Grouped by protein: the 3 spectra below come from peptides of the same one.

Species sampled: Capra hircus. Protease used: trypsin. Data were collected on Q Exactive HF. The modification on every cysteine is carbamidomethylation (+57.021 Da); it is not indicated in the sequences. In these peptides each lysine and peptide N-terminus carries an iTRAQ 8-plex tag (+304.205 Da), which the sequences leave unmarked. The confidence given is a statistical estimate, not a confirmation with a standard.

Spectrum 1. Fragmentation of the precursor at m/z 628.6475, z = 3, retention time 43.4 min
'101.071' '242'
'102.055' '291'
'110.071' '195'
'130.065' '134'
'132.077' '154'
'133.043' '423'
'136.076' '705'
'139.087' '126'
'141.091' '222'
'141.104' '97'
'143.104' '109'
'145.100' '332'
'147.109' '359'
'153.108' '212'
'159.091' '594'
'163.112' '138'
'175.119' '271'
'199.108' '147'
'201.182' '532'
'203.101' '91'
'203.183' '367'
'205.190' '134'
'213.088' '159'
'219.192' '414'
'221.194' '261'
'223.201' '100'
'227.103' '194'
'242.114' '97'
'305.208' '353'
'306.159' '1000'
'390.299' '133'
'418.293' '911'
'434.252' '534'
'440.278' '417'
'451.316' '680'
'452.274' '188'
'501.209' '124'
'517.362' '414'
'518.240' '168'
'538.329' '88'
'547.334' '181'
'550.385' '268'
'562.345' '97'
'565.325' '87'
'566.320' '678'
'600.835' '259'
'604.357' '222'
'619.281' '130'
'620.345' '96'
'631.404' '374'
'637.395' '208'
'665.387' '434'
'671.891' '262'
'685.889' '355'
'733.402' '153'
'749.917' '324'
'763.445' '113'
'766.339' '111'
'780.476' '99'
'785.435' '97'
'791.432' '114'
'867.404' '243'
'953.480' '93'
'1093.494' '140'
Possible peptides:
#1 LVNCPETFTPDMR | very strong, 99%
Annotation:
102.06: immonium E
133.04: immonium C(cam)
175.12: y1
305.21: intact tag
306.16: y2
390.30: a1
418.29: b1
501.21: y4-17
517.36: b2
518.24: y4
619.28: y5
631.40: b3
763.45: a4
791.43: b4
867.40: y7
1093.49: y9

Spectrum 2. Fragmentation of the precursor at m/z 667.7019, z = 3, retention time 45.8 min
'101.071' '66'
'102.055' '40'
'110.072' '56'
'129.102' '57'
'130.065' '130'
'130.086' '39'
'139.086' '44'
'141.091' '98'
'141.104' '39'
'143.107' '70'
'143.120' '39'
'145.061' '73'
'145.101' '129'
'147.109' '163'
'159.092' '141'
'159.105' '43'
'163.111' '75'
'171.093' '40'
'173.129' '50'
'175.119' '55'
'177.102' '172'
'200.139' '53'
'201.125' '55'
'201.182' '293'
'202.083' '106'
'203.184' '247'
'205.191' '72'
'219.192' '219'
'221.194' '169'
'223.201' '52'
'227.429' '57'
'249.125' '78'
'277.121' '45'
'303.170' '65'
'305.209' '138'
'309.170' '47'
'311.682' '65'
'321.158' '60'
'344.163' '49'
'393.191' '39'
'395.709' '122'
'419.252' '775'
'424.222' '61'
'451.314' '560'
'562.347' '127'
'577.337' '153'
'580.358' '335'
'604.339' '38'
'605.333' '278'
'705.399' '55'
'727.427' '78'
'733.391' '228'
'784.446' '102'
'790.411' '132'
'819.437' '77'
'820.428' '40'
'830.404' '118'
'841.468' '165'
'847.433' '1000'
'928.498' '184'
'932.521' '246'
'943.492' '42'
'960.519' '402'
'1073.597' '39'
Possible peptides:
#1 NWQGGILSGGFEK | very strong, 99%
Annotation:
101.07: immonium Q
102.06: immonium E
145.06: int(SG)
159.09: immonium W
202.08: int(SGG)
305.21: intact tag
419.25: b1
451.31: y1
562.35: y2-18
577.34: a2
580.36: y2
605.33: b2
705.40: a3
727.43: y3
733.39: b3
784.45: y4
790.41: b4
819.44: a5
830.40: b5-17
841.47: y5
847.43: b5
928.50: y6
932.52: a6
943.49: b6-17
960.52: b6
1073.60: b7

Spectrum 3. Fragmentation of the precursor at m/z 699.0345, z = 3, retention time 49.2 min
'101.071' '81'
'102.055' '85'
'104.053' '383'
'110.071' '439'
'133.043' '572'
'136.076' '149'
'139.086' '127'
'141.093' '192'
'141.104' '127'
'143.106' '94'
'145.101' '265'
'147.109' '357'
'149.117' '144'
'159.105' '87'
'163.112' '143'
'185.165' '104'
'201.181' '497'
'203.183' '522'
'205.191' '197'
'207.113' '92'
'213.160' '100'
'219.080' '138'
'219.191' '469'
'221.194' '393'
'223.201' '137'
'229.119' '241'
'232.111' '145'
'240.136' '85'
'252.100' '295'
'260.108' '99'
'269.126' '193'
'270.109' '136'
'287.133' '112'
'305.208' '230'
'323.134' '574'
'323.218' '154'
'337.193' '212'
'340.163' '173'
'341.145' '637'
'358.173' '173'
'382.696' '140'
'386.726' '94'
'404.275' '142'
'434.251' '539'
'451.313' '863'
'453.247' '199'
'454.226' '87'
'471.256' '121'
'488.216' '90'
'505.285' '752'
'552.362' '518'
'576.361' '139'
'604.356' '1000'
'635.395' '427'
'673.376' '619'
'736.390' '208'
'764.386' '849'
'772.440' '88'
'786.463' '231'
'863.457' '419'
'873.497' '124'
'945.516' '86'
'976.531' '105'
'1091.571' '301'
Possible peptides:
#1 EAVCVIDMSSFTK | very strong, 99%
Annotation:
102.06: immonium E
104.05: immonium M
133.04: immonium C(cam)
305.21: intact tag
434.25: b1
451.31: y1
488.22: int(CVID)
505.29: b2
552.36: y2
576.36: a3
604.36: b3
736.39: a4
764.39: b4
786.46: y4
863.46: b5
873.50: y5
976.53: b6
1091.57: b7

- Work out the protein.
  Pyruvate dehydrogenase phosphatase regulatory subunit, mitochondrial (PDPR, A0A452EW56).

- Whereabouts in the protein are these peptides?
  NWQGGILSGGFEK (294-306), LVNCPETFTPDMR (353-365), EAVCVIDMSSFTK (531-543).

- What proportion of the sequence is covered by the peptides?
  Coverage: 39 of 891 residues, 4%.